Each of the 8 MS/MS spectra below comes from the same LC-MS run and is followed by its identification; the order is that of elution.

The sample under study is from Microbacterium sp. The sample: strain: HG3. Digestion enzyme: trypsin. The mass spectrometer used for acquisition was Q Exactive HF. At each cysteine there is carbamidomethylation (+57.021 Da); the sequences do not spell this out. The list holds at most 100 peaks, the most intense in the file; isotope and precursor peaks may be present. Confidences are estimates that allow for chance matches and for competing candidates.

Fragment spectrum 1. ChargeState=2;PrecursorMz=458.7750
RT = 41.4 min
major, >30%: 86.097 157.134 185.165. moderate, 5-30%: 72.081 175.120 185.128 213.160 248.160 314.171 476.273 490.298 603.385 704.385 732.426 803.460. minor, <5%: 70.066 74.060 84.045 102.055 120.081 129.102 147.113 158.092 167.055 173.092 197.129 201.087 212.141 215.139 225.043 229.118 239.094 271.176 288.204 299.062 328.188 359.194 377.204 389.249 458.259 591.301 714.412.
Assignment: LAELTTLR
How sure: very strong
Alternatives: none
Calculated mass: 915.5389 Da
Stretches of unproven order: none
Peak identities:
y1 +R: 175.120
y2 +L: 288.204
y3 +T: 389.249
y4 +T: 490.298
y5 +L: 603.385
y6 +E: 732.426
y7 +A: 803.460
b2 +LA: 185.128
b3 +E: 314.171
y1-NH3: 158.092
y2-NH3: 271.176
y6-H2O: 714.412
a2: 157.134
int. AE-CO: 173.092
int. LT-H2O: 197.129
int. AE: 201.087
int. LT: 215.139
T immonium: 74.060
E-H2O immonium: 84.045
L/I immonium: 86.097
E immonium: 102.055
Another precursor seems to contribute: LVLDVETK (2+), giving y1 147.113, b2 213.160, y2 248.160, y3 377.204, y4 476.273, y5 591.301, y6 704.385

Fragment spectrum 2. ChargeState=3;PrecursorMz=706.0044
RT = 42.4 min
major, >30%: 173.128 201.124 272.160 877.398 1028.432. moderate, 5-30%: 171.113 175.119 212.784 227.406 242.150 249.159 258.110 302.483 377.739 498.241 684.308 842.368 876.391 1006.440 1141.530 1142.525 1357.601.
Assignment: TVAVLGAM(+15.99)SELGESAGEAHDR
How sure: strong
Alternatives: none
Calculated mass: 2114.9902 Da
Stretches of unproven order: T1-V2, V4-M8, S9-E10, G12-E13, S14-A15, G16-E17, A18-D20
Peak identities:
y1 +R: 175.119
y4 +AHD: 498.241
y6 +GE: 684.308
y8 +SA: 842.368
y10 +GE: 1028.432
y11 +L: 1141.530
y13 +SE: 1357.601
b2 +TV: 201.124
b3 +A: 272.160
a2: 173.128
int. VA: 171.113
int. LGA: 242.150
int. AGE: 258.110
y11 isotope: 1142.525

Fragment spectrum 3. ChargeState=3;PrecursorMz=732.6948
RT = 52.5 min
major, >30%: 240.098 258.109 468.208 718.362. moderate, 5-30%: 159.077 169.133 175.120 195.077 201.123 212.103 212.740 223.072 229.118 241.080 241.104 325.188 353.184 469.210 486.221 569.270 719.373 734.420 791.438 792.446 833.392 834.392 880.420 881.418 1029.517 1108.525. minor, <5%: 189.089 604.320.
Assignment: EQIDIGPEREPVDGGPAFNR
How sure: strong
Alternatives: none
Calculated mass: 2195.0607 Da
Stretches of unproven order: E1-Q2, I3-D4, I5-E10, P11-V12, P16-N19
Peak identities:
y1 +R: 175.120
y5: 604.320
y7 +GG: 718.362
y8 +D: 833.392
y10 +PV: 1029.517
b2 +EQ: 258.109
b4 +ID: 486.221
b2-H2O: 240.098
b2-NH3: 241.080
b3-H2O: 353.184
b4-H2O: 468.208
int. ID-CO: 201.123
int. GGP: 212.103
int. ID: 229.118
b4-H2O isotope: 469.210
y8 isotope: 834.392

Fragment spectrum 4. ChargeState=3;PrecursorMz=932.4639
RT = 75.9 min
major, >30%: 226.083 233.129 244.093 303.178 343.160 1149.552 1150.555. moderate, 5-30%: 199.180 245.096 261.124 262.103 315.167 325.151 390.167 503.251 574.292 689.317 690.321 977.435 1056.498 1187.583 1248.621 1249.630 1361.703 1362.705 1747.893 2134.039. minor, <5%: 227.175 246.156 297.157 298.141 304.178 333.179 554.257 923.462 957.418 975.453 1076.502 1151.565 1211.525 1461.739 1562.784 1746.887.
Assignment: SSSVPYELADGGATVLVPEKDVYDQR
How sure: strong
Alternatives: none
Calculated mass: 2794.3661 Da
Stretches of unproven order: V4-D10, G11-V15, P18-E19, K20-D24, Q25-R26
Peak identities:
y2 +QR: 303.178
y7: 923.462
y9 +PE: 1149.552
y10 +V: 1248.621
y11 +L: 1361.703
y16: 1746.887
b3 +SSS: 262.103
b3-H2O: 244.093
b4-H2O: 343.160
int. PY-CO: 233.129
int. PY: 261.124
int. PYE: 390.167
int. PYEL: 503.251
int. PYELAD: 689.317
b3-H2O isotope: 245.096
y2 isotope: 304.178
int. PYELAD isotope: 690.321
y9 isotope: 1150.555
y9 2nd isotope: 1151.565
y10 isotope: 1249.630
y11 isotope: 1362.705
y16 isotope: 1747.893

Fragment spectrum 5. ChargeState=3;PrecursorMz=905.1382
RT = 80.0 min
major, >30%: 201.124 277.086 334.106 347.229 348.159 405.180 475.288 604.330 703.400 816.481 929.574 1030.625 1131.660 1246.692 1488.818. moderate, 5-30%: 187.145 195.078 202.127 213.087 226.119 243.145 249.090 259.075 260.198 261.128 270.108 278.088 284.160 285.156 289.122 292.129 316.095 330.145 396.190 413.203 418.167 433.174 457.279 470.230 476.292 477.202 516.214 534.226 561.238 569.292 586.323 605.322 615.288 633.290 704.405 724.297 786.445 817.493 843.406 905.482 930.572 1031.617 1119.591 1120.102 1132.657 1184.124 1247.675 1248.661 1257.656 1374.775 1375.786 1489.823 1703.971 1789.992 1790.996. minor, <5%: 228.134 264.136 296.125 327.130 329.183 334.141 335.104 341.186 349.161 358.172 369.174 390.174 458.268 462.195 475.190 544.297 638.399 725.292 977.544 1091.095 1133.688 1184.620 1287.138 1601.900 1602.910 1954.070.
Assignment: SIM(+15.99)EGVQYSTINKDTTLLVEQSIK
How sure: very strong
Alternatives: none
Calculated mass: 2712.3892 Da
Stretches of unproven order: S1-I2, Q7-Y8, S9-T10, I23-K24
Peak identities:
y2 +IK: 260.198
y3 +S: 347.229
y4 +Q: 475.288
y5 +E: 604.330
y6 +V: 703.400
y7 +L: 816.481
y8 +L: 929.574
y9 +T: 1030.625
y10 +T: 1131.660
y11 +D: 1246.692
y12 +K: 1374.775
y13 +N: 1488.818
y14 +I: 1601.900
y16 +ST: 1789.992
b2 +SI: 201.124
b3 +M(+15.99): 348.159
b4 +E: 477.202
b5 +G: 534.226
b6 +V: 633.290
y4-H2O: 457.279
y4-NH3: 458.268
y5-H2O: 586.323
b3-CH4SO: 284.160
b3-H2O: 330.145
b4-CH4SO: 413.203
b5-H2O: 516.214
b6-CH4SO: 569.292
b6-H2O: 615.288
int. VQ: 228.134
int. NK: 243.145
int. M(+15.99)E-CO: 249.090
int. M(+15.99)E-H2O: 259.075
int. IM(+15.99): 261.128
int. QY-CO: 264.136
int. M(+15.99)E: 277.086
int. GVQ: 285.156
int. QY: 292.129
int. M(+15.99)EG-H2O: 316.095
int. TIN: 329.183
int. M(+15.99)EG: 334.106
int. NKD: 358.172
int. M(+15.99)EGV: 433.174
b2 isotope: 202.127
int. M(+15.99)E isotope: 278.088
b3 isotope: 349.161
y4 isotope: 476.292
y6 isotope: 704.405
y8 isotope: 930.572
y10 isotope: 1132.657
y12 isotope: 1375.786
y13 isotope: 1489.823
y14 isotope: 1602.910
y16 isotope: 1790.996

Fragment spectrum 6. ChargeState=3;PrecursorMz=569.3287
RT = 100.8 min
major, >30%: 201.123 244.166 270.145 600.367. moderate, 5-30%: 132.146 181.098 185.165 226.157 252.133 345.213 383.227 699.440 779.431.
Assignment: DLPTAIPEGLVIAATPK
How sure: strong
Alternatives: none
Calculated mass: 1704.9662 Da
Stretches of unproven order: D1-L10, I12-A14, P16-K17
Peak identities:
y2 +PK: 244.166
y3 +T: 345.213
y6 +IAA: 600.367
y7 +V: 699.440
y2-H2O: 226.157
a2: 201.123
int. PTA-H2O: 252.133
int. PTA: 270.145
int. LPTA: 383.227

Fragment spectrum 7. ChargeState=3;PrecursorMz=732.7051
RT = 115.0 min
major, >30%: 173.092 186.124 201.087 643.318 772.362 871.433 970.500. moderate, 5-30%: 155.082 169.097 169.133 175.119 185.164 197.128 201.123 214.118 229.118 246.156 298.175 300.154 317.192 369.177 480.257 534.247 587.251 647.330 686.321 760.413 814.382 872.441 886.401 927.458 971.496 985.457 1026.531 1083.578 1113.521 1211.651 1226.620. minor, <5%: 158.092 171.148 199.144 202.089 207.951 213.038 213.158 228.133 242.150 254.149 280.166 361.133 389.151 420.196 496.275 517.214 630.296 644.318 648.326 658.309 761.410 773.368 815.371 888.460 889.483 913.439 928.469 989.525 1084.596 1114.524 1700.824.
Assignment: AEVPVTCEVQLVVEYYAAR
How sure: very strong
Alternatives: none
Calculated mass: 2195.0933 Da
Stretches of unproven order: A1-E2, P4-V5, T6-E8
Peak identities:
y1 +R: 175.119
y2 +A: 246.156
y3 +A: 317.192
y4 +Y: 480.257
y5 +Y: 643.318
y6 +E: 772.362
y7 +V: 871.433
y8 +V: 970.500
y9 +L: 1083.578
y10 +Q: 1211.651
y14: 1700.824
b2 +AE: 201.087
b3 +V: 300.154
b5 +PV: 496.275
b8 +TCE: 886.401
b9 +V: 985.457
b10 +Q: 1113.521
b11 +L: 1226.620
y1-NH3: 158.092
y17-H2O^2+: 989.525
a2: 173.092
int. VP-CO: 169.133
int. VV-CO: 171.148
int. LV-CO: 185.164
int. VP: 197.128
int. VV: 199.144
int. VT: 201.123
int. LV: 213.158
int. VQ: 228.133
int. EV: 229.118
int. QL: 242.150
int. PVT-H2O: 280.166
int. PVT: 298.175
int. CEV: 389.151
int. PVTCE: 587.251
int. PVTCEV: 686.321
b2 isotope: 202.089
y5 isotope: 644.318
y6 isotope: 773.368
y7 isotope: 872.441
y8 isotope: 971.496
b10 isotope: 1114.524

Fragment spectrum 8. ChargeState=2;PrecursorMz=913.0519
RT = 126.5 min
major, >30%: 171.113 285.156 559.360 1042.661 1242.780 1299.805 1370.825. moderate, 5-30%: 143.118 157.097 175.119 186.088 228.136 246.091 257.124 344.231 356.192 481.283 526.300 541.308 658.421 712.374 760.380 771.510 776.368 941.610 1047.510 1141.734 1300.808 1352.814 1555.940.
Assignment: AVVGQAGTVTGLLVSLLAR
How sure: very strong
Alternatives: none
Calculated mass: 1824.0833 Da
Stretches of unproven order: A1-V2, G4-Q5, G11-L12, S15-A18
Peak identities:
y1 +R: 175.119
y5: 559.360
y6 +V: 658.421
y7 +L: 771.510
y9 +GL: 941.610
y10 +T: 1042.661
y11 +V: 1141.734
y12 +T: 1242.780
y13 +G: 1299.805
y14 +A: 1370.825
y16 +GQ: 1555.940
b2 +AV: 171.113
b6: 526.300
y14-H2O: 1352.814
a2: 143.118
int. VG: 157.097
int. GQ: 186.088
int. GQA: 257.124
int. VGQ: 285.156
int. VGQA: 356.192
y13 isotope: 1300.808